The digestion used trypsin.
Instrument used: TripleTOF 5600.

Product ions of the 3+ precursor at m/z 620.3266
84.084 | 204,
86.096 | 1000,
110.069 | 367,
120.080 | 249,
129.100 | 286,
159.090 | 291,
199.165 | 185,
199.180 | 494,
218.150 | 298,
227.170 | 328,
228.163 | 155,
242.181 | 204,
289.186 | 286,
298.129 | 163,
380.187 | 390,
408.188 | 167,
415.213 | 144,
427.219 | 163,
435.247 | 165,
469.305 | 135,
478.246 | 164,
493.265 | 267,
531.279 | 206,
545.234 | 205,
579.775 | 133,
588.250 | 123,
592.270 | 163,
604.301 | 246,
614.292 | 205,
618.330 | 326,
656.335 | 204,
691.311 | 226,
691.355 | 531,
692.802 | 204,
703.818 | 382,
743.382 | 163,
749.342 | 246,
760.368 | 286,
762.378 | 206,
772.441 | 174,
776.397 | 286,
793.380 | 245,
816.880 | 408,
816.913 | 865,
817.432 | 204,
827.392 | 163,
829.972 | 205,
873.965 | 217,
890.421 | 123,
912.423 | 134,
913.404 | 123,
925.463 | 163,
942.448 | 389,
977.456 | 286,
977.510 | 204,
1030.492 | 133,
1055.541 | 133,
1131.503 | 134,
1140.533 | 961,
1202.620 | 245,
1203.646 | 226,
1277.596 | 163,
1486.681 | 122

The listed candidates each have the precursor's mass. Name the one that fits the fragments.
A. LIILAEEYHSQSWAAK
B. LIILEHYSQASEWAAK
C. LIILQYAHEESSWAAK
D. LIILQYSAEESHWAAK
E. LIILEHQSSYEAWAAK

B (LIILEHYSQASEWAAK). The number of matched b and y ions is 5 for A, 11 for B, 5 for C, 5 for D and 7 for E.

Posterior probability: 0.99
Marked peaks: imm. L/I 86.096, y10 1140.533, y14++ 816.913, a2 199.180, y12++ 703.818, imm. H 110.069, y2 218.150, imm. W 159.090, y3 289.186, y13++ 760.368, y9 977.456, y5 604.301, y7 762.378, y11 1277.596, int. IILE 469.305, y8 890.421